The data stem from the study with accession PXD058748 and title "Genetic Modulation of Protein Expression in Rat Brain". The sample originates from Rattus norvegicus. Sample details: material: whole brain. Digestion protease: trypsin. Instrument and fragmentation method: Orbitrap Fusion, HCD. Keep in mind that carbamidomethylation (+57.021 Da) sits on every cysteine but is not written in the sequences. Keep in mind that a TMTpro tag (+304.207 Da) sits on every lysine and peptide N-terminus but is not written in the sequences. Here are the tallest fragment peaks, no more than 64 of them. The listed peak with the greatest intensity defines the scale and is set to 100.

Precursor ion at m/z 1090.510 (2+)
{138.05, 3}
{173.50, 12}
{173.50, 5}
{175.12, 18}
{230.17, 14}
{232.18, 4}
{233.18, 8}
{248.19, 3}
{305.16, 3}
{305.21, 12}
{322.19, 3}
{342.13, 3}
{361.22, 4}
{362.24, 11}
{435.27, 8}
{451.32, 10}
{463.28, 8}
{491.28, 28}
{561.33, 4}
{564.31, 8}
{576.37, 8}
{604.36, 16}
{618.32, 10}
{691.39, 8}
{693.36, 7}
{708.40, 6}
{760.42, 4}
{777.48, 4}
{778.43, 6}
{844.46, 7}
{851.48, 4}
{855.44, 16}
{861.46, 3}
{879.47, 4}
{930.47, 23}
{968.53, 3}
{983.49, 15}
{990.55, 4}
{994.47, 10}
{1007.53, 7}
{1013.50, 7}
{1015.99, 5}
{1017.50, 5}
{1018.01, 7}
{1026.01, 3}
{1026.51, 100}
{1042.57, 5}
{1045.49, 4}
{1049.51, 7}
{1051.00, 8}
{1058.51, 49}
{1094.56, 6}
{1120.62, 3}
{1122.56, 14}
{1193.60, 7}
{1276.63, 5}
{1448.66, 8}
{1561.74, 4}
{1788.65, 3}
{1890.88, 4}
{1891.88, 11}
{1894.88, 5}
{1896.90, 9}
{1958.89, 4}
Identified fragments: 175.12 [y1], 322.19 [y2], 435.27 [y3], 564.31 [y4], 693.36 [y5], 362.24 [b1], 491.28 [b2], 604.36 [b3], 691.39 [b4], 778.43 [b5], 879.47 [b6], 1007.53 [b7], 1122.56 [b8], 1193.60 [b9], 305.16 [y2-NH3], 994.47 [y8-CH4SO], 760.42 [b5-H2O], 861.46 [b6-H2O], 1276.63 [b10-CH4SO], 463.28 [a2], 576.37 [a3], 851.48 [a6], 1094.56 [a8], 1058.51 [prec-CH4SO²⁺], 305.21 [tag ion]
Top candidate: GEISSTQDAM[Oxidation]M[Oxidation]EEIFR
Estimated probability: 0.99
Modifications: oxidation on M10 and oxidation on M11
Molecular formula: C84[13C]7H147N21[15N]2O34S2
Protein match: Bleomycin hydrolase (Blmh, P70645)
Residues: 203-218
Organism: Rattus norvegicus